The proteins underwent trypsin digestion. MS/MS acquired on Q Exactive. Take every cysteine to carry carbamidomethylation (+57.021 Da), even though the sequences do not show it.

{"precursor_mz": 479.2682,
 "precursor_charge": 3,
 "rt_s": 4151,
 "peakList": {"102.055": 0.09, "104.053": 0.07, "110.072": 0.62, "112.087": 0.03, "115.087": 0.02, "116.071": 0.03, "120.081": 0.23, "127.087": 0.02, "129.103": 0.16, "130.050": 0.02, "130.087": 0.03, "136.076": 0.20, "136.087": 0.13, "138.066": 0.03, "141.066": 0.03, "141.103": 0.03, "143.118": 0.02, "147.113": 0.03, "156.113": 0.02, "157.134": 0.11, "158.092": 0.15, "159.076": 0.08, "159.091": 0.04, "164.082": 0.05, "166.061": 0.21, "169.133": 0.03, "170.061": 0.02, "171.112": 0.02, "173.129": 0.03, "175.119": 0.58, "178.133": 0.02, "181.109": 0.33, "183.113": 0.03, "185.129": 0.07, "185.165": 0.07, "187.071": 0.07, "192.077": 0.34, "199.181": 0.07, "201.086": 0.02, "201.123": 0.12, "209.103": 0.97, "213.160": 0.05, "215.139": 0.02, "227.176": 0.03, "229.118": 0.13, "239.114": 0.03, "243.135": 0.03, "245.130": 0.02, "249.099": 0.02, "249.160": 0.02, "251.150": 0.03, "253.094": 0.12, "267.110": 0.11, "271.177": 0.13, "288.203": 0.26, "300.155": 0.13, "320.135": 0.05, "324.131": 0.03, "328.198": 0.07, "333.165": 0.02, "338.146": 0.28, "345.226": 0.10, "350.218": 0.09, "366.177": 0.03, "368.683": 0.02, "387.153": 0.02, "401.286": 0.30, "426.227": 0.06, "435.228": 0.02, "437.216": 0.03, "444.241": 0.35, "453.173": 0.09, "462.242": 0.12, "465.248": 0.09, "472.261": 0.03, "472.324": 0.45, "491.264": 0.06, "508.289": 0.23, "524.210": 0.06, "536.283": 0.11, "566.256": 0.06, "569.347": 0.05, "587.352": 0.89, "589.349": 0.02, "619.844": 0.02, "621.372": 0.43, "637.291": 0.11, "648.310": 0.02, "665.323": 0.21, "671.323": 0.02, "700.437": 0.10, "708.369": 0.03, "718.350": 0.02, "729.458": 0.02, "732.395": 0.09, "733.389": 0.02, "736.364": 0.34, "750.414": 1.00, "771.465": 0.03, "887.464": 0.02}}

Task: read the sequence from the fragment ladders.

With a charge of 3+, the precursor at m/z 479.2682 amounts to 1434.783 Da as a neutral molecule.

Start at 19.018 (water plus a proton) and follow the y series from the C-terminus:
y1 175.119: +156.101 = R
y2 288.203: +113.084 = L/I
y3 401.286: +113.083 = L/I
y4 472.324: +71.038 = A
y5 587.352: +115.028 = D
y6 700.437: +113.085 = L/I
y7 771.465: +71.028 = A
The last y ion falls 664.33 short of MH+, which corresponds to an open gap

b series | from N-terminus | start H+ (1.007):
b2 213.160: +212.153 = a gap (could be L/I + V, in either order)
b3 350.218: +137.058 = H
b4 465.248: +115.030 = D
b5 536.283: +71.035 = A
b6 665.323: +129.040 = E
b7 736.364: +71.041 = A

Sequence with mass gaps: [gap 212.153]HDAEALDALLR. Mass does not tell L from I, so L stands for either.

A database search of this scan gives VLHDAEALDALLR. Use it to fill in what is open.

The gap of 212.153 is VL, calculated 212.152.
Peptide mass: 1434.783 Da (calculated).

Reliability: high, 99%
Ions assigned: 587.352 y5; 110.072 Imm-H; 175.119 y1; 472.324 y4; 736.364 b7; 401.286 y3; 288.203 y2; 508.289 a5; 665.323 b6; 158.092 y1-17; 300.155 int ALD; 271.177 y2-17; 536.283 b5; 700.437 y6; 350.218 b3; 465.248 b4; 453.173 int HDAE; 102.055 Imm-E; 185.165 a2; 213.160 b2; 708.369 a7; 112.087 Imm-R-17; 324.131 int HDA; 437.216 int LHDA; 366.177 int LHD; 771.465 y7; 718.350 b7-18; 387.153 int DAEA; 368.683 b7^2+; 333.165 b6^2+